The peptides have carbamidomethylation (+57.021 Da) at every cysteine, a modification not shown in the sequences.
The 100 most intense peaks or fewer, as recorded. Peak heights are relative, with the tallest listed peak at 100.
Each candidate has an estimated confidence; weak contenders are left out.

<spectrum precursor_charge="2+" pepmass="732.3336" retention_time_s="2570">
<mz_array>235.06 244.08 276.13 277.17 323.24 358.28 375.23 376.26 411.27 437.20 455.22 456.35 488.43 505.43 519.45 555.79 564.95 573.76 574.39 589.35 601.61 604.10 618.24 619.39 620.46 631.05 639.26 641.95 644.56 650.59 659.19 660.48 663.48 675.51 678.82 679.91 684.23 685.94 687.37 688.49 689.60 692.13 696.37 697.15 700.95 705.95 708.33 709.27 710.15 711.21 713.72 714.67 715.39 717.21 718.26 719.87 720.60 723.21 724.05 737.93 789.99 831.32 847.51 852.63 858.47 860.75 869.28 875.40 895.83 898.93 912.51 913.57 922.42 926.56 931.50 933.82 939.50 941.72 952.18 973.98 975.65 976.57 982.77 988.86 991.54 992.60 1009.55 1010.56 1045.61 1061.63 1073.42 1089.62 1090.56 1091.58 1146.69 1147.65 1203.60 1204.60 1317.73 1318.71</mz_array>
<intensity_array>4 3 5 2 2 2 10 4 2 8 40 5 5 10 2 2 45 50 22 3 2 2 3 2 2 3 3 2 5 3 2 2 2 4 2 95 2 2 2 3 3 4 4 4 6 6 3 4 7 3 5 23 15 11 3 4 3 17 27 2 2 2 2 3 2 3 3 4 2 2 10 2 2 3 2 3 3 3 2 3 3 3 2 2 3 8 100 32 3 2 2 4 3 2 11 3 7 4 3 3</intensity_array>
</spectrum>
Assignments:
- 358.28: y3-NH3
- 375.23: y3
- 437.20: b3-H2O
- 455.22: b3
- 456.35: b3 M+1
- 488.43: y4
- 505.43: y8²⁺
- 564.95: y9-H2O²⁺
- 573.76: y9²⁺
- 589.35: y5
- 723.21: prec-H2O²⁺
- 875.40: b6
- 912.51: y7
- 913.57: y7 M+1
- 976.57: b7
- 991.54: y8-H2O
- 992.60: y8-NH3
- 1009.55: y8
- 1010.56: y8 M+1
- 1089.62: b8
- 1090.56: b8 M+1
- 1146.69: y9
- 1147.65: y9 M+1
- 1203.60: b9
- 1204.60: b9 M+1
- 1317.73: b10
- 1318.71: b10 M+1
ID: WMHPCYTLNNK 99%
Mods: only the fixed ones
Monoisotopic mass: 1462.6486 Da
Precursor error: +2.8 ppm
Matched intensity: 50%
Cleavages seen: 8 of 10
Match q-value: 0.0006
Neutral mass: 1462.653 Da
Order taken from the database: W1-M2, C5-Y6

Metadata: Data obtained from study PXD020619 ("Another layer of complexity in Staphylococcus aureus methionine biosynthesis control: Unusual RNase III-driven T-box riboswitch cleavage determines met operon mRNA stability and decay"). Sample from Staphylococcus aureus subsp. aureus str. Newman. Conditions of this sample: strain: Newman; material: cells; medium: chemically defined medium without methionine; treatment: methionine addition after methionine deprivation; dose: 10 mM methionine; time: 240 min after methionine addition; method: Orbitrap Elite, label-free. Protein digestion was performed with trypsin. The peptide ions were fragmented by CID. Fragment m/z values are accurate only to about 0.5.